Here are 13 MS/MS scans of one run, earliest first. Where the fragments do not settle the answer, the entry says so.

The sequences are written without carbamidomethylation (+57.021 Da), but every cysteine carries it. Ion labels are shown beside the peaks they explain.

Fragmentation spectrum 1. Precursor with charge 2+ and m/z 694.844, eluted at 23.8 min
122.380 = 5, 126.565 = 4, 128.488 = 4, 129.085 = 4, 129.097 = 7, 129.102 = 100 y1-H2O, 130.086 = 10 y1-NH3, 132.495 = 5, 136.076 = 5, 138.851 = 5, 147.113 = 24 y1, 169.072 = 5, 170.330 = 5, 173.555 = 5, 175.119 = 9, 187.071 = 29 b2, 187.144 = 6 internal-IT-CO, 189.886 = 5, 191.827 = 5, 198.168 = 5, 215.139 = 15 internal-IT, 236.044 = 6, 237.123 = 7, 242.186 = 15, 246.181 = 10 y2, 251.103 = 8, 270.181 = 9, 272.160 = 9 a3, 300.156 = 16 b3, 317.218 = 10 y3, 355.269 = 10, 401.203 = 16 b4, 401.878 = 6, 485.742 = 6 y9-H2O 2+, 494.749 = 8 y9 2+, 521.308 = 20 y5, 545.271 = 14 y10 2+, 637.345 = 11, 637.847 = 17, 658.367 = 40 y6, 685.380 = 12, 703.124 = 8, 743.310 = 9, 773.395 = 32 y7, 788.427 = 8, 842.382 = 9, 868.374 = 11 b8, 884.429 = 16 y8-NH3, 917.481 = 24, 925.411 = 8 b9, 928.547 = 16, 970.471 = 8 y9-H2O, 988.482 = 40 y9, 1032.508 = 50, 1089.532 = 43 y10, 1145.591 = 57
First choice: GEITSQN[+0.9840]HGFAVK
Confidence in the match: 99%
PTMs: deamidation on N7
Theoretical neutral mass: 1387.6732 Da
Matched intensity: 58%
Protein's organism: Flavobacterium johnsoniae
Measured neutral mass: 1387.673 Da

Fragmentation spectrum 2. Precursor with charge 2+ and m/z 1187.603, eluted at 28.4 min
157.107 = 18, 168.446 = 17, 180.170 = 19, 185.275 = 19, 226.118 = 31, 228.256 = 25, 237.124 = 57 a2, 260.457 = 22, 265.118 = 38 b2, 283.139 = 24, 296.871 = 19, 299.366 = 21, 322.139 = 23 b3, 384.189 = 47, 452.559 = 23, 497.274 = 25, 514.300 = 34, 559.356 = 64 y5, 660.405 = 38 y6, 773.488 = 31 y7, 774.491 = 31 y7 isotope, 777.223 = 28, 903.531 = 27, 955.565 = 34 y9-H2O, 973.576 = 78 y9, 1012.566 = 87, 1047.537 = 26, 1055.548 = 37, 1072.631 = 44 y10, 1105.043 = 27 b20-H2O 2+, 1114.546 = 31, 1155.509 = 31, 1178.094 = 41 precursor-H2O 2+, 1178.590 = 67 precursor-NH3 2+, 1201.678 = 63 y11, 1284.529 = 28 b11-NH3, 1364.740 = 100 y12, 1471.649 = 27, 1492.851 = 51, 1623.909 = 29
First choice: TYGTNNTEKYEVAELTGNKLK picked at isotope +1
Confidence in the match: 80%
Other candidates: TYGTN[+0.9840]NTEKYEVAELTGNKLK (10%); TYGTNN[+0.9840]TEKYEVAELTGNKLK (5%)
Deamidation and a 13C precursor both add about 1 Da.
Protein's organism: Flavobacterium johnsoniae
Measured neutral mass: 2373.191 Da (M+1 peak)

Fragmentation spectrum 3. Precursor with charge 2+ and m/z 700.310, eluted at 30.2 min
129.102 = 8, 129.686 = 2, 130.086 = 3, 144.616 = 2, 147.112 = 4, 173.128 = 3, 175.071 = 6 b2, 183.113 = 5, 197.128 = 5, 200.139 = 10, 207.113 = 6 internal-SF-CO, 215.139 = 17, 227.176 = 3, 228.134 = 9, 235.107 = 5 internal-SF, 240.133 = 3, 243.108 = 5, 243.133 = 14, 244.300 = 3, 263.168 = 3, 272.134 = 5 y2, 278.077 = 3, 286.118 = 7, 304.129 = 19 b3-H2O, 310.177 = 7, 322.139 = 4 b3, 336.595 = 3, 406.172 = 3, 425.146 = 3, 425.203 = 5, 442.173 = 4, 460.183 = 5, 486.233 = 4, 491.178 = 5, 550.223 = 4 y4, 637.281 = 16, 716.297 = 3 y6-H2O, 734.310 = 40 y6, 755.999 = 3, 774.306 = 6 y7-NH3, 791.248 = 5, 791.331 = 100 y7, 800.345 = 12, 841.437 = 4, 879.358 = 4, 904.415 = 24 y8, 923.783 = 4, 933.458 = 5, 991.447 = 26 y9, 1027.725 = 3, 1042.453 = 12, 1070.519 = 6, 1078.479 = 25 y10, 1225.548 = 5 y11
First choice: SSFSSIGPSYDN[-17.0265]R
Confidence in the match: 70%
Measured neutral mass: 1398.605 Da

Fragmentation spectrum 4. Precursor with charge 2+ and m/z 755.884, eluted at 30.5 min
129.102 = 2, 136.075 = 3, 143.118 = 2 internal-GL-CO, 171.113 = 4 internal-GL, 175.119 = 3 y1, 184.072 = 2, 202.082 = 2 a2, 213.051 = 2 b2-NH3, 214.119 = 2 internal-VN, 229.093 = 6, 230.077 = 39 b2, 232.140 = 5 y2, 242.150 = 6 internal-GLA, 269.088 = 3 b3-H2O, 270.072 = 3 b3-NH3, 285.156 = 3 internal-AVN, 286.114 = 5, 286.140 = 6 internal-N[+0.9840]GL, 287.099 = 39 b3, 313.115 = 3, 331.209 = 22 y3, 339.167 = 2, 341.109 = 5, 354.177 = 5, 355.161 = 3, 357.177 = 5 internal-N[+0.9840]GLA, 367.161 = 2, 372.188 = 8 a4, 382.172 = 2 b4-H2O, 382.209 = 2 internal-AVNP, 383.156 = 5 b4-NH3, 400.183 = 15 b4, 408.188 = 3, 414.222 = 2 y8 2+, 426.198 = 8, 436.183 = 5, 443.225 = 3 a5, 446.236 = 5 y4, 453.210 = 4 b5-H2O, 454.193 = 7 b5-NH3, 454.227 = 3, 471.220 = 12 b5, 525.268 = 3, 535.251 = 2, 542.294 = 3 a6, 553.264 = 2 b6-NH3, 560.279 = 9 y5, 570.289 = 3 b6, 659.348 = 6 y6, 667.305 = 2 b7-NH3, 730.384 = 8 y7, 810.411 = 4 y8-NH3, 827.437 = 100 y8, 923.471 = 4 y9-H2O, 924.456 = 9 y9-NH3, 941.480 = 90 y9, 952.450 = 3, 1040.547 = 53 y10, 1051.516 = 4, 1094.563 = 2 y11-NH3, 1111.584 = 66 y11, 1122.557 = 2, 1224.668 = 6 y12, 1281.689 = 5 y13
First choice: NN[+0.9840]GLAVNPAVNDVGR
Confidence in the match: 98%
PTMs: deamidation on N2
Theoretical neutral mass: 1509.7536 Da
Matched intensity: 89%
Protein's organism: Flavobacterium johnsoniae
Measured neutral mass: 1509.753 Da

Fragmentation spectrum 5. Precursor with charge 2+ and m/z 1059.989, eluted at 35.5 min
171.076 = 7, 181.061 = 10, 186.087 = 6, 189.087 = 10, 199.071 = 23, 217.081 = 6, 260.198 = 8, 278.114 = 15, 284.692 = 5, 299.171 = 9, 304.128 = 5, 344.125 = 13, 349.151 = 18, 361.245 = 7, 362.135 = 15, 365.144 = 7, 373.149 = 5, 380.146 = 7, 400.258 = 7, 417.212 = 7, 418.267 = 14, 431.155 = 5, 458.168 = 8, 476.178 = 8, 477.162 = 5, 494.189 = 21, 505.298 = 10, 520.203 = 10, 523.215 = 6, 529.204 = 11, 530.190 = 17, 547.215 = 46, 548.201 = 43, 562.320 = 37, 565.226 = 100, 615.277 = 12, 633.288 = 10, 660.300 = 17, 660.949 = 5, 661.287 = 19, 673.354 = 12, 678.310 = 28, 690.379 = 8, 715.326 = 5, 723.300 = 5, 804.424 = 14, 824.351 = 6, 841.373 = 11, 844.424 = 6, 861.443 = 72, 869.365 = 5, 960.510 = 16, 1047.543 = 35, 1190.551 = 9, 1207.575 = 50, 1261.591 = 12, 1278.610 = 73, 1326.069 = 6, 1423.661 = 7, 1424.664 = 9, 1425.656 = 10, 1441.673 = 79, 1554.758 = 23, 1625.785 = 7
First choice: no reliable match
Measured neutral mass: 2117.963 Da

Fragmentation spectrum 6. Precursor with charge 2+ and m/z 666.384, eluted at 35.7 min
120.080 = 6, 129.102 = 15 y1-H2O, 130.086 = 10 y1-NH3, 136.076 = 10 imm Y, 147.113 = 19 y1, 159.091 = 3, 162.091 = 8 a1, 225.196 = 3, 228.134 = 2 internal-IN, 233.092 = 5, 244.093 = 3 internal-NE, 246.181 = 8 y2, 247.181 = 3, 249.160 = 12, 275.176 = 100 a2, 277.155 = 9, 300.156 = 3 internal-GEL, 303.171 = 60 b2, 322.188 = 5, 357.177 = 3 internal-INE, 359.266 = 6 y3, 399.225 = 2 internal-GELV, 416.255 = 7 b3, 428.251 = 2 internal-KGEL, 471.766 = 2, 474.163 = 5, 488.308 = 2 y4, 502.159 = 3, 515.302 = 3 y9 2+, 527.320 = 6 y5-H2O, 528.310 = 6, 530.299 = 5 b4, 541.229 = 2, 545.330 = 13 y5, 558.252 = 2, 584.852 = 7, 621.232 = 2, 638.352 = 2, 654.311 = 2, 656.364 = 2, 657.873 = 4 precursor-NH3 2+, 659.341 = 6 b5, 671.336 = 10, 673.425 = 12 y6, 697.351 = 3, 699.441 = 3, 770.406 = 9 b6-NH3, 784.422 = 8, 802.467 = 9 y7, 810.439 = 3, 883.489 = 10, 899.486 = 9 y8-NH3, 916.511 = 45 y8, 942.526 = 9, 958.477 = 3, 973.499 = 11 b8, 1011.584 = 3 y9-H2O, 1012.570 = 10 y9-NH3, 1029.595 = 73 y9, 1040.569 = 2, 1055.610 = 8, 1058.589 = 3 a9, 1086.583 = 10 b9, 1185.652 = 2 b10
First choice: [+26.0157]-YLINEKGELVK
Confidence in the match: 45%
Measured neutral mass: 1330.753 Da

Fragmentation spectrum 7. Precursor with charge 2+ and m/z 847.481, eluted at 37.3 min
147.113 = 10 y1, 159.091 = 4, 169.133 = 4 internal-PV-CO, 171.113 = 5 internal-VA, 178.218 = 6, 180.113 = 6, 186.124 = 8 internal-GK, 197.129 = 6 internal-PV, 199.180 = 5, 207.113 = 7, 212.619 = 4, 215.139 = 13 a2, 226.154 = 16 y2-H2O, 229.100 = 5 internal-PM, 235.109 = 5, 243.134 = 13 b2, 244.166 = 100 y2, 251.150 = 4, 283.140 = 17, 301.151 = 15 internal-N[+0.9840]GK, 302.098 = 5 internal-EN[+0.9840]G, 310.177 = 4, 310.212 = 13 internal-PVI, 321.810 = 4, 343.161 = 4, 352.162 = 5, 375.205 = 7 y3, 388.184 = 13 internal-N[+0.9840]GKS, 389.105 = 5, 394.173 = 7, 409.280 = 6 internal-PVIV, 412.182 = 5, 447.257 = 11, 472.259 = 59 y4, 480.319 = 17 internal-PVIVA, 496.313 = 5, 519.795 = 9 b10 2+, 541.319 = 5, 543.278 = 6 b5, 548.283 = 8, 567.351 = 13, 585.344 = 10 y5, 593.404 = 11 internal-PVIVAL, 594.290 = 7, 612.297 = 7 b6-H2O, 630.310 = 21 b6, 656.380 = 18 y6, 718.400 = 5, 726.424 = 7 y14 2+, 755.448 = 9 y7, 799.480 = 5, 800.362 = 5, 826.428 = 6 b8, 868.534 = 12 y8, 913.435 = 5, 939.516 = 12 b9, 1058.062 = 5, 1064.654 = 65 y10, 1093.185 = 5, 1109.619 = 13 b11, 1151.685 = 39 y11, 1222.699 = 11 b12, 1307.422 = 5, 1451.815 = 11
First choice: LEN[+0.9840]GKSPVIVALPMPK
Confidence in the match: 98%
PTMs: deamidation on N3
Theoretical neutral mass: 1692.9484 Da
Matched intensity: 75%
Protein's organism: Flavobacterium johnsoniae
Measured neutral mass: 1692.947 Da

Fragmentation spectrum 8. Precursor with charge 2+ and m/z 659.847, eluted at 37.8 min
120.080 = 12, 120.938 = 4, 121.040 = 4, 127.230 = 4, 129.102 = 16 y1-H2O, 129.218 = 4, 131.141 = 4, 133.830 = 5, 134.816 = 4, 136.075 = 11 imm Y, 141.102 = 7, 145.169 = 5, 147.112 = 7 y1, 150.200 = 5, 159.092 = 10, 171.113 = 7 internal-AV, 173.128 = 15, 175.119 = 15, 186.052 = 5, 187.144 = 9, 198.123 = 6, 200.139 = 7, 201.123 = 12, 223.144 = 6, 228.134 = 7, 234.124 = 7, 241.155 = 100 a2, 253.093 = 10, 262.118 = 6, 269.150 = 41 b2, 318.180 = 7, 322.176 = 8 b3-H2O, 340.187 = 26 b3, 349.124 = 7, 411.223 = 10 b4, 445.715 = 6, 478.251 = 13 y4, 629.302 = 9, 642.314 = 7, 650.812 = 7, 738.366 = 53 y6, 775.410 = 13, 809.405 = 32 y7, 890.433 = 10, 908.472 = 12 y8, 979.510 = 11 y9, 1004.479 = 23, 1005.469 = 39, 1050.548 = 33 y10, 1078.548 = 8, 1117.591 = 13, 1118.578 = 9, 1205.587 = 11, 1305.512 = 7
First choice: [+26.0157]-EIAAVAPYTTEK
Confidence in the match: 90%
PTMs: an acetaldehyde adduct on the N-terminus
Theoretical neutral mass: 1317.6816 Da
Matched intensity: 52%
Protein's organism: Flavobacterium johnsoniae
Measured neutral mass: 1317.679 Da

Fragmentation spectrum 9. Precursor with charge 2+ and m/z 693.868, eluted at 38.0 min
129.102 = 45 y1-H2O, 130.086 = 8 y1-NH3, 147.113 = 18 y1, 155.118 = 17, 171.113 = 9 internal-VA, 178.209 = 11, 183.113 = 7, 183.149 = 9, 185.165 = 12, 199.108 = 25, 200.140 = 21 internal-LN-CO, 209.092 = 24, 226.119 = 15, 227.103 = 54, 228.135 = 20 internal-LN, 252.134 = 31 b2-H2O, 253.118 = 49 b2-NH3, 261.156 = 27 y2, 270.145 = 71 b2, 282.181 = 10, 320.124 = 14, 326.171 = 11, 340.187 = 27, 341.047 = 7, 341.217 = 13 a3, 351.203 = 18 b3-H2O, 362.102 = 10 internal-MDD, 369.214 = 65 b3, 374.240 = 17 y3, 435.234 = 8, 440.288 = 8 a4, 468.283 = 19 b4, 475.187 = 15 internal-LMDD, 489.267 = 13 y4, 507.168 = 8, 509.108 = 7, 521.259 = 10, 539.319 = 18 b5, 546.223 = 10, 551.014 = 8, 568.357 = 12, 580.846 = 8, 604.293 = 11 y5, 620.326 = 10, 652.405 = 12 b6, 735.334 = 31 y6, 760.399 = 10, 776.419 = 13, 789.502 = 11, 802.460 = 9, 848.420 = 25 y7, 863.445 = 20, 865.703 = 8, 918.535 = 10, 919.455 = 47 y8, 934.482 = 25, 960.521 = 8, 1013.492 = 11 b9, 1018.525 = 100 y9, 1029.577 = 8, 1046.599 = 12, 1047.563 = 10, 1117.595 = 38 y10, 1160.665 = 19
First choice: [+26.0157]-DKVVALMDDLNK
Confidence in the match: 85%
PTMs: an acetaldehyde adduct on the N-terminus
Theoretical neutral mass: 1385.7225 Da
Matched intensity: 61%
Protein's organism: Flavobacterium johnsoniae
Measured neutral mass: 1385.721 Da

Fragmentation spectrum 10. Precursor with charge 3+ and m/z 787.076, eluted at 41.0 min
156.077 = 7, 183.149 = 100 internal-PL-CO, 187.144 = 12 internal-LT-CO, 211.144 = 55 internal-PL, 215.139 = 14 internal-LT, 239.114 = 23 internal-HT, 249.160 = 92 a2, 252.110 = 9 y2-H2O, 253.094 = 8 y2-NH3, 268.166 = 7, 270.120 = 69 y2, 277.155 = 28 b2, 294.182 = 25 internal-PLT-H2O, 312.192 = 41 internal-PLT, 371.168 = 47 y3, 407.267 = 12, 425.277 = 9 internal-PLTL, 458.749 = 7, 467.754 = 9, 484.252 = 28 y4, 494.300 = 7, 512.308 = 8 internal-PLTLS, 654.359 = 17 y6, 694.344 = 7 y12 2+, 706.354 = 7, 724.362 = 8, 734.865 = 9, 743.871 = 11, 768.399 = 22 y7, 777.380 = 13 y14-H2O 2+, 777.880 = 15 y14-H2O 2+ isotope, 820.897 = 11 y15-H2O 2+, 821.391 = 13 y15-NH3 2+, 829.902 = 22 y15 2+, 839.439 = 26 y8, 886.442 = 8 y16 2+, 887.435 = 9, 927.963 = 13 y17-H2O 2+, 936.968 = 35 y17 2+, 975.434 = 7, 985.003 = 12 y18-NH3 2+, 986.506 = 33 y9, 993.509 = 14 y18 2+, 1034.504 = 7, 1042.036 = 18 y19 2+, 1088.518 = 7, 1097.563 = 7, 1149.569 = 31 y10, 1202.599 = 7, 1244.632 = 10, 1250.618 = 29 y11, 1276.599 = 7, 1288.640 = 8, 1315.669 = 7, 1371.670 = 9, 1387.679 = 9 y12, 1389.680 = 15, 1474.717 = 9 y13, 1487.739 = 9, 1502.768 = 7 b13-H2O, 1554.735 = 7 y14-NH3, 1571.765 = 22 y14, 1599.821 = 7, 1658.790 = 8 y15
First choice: IYPLTLSPSHTYFANGILTHN
Confidence in the match: 99%
PTMs: none
Theoretical neutral mass: 2358.2008 Da
Matched intensity: 83%
Protein's organism: Flavobacterium johnsoniae
Measured neutral mass: 2358.206 Da

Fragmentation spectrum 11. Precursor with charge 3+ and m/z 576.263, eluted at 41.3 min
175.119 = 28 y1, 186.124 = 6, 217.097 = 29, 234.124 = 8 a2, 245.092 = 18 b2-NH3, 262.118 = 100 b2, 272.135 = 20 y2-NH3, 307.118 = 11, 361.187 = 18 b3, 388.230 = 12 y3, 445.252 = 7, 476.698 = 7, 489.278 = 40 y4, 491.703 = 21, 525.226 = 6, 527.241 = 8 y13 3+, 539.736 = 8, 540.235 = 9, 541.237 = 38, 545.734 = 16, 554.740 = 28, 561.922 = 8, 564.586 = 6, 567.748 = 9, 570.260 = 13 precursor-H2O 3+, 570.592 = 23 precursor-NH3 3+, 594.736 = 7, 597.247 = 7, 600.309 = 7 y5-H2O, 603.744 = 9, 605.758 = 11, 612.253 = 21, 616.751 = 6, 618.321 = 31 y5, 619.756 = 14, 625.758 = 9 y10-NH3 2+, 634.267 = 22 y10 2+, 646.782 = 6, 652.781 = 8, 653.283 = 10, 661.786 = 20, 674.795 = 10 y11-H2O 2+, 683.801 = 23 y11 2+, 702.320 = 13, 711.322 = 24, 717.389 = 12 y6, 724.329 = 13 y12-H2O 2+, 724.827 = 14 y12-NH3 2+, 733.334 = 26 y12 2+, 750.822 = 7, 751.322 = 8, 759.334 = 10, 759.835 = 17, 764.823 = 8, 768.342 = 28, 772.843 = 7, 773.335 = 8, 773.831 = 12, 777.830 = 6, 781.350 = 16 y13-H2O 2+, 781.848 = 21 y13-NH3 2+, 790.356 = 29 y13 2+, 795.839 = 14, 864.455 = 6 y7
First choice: FNVVDYSFVETVNR and a calcium ion in place of two protons (+37.947 Da), position not fixed by the fragments
Confidence in the match: 90%
Protein's organism: Flavobacterium johnsoniae
Measured neutral mass: 1725.767 Da

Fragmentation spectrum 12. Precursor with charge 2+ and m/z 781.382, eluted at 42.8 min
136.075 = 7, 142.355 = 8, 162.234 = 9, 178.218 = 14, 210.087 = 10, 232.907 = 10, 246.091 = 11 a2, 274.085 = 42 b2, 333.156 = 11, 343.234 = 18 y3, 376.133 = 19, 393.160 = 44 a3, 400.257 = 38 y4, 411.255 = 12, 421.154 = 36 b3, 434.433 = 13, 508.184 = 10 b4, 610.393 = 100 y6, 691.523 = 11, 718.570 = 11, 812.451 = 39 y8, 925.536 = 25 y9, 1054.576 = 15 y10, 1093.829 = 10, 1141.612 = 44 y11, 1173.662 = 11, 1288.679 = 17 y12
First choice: [+27.9949]-MNFSELSDPLGPVK
Confidence in the match: 85%
PTMs: formylation on the N-terminus
Theoretical neutral mass: 1560.7494 Da
Matched intensity: 74%
Protein's organism: Flavobacterium johnsoniae
Measured neutral mass: 1560.749 Da

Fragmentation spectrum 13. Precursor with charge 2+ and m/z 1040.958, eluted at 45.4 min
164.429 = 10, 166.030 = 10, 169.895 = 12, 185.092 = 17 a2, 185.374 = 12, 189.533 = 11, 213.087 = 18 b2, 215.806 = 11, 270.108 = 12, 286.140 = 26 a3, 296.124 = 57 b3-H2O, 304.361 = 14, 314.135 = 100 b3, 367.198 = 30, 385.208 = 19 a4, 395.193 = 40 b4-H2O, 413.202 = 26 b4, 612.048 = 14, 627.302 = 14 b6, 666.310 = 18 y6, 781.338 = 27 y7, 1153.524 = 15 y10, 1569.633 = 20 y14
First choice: [+26.0157]-EGTVVDADDLMQDMTDTAK
Confidence in the match: 40%
Measured neutral mass: 2079.901 Da

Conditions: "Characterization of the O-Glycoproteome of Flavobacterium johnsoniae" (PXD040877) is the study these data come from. The specimen is from Flavobacterium johnsoniae UW101. Sample conditions: strain: UW101; extract: SDS-PAGE gel bands, trypsin digest. Protease used: trypsin. Data acquired on Orbitrap Fusion Lumos.